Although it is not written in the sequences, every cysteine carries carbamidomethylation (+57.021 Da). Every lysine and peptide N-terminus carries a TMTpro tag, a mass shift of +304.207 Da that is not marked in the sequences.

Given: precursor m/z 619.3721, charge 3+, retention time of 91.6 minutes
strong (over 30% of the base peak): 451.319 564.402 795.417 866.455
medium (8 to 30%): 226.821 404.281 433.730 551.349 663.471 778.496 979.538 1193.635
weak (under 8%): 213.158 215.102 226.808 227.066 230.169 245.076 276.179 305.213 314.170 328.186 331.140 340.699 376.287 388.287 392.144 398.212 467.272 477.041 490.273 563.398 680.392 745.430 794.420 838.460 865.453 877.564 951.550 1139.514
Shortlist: {"VFEDAIVDVLK": "secure"}
Modifications: only the fixed ones; Monoisotopic mass: 1855.0952 Da; Error: -0.4 ppm; Share of listed intensity explained: 86%; Organism: Bdellovibrio bacteriovorus; Precursor neutral mass: 1855.094 Da
Ions assigned: y1+ at 451.319 | y2+ at 564.402 | y3+ at 663.471 | y4+ at 778.496 | y5+ at 877.564 | b1+ at 404.281 | b2+ at 551.349 | b3+ at 680.392 | b4+ at 795.417 | b5+ at 866.455 | b6+ at 979.538 | b8+ at 1193.635 | a1+ at 376.287 | a5+ at 838.460 | a6+ at 951.550 | int IV at 213.158 | int VD at 215.102 | int ED-H2O at 227.066 | int ED at 245.076 | int VDV at 314.170 | int IVD at 328.186 | int FED at 392.144 | tag ion at 305.213

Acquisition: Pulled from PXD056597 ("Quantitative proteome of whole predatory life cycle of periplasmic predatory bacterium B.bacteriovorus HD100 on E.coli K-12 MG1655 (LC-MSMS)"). The specimen is from Bdellovibrio bacteriovorus HD100. Sample details: strain: HD100 and K-12 MG1655; material: cell pellet; genotype: wild type; medium: Ca/HEPES buffer. Proteolytic enzyme: trypsin. The mass spectrometer used for acquisition was Orbitrap Fusion Lumos.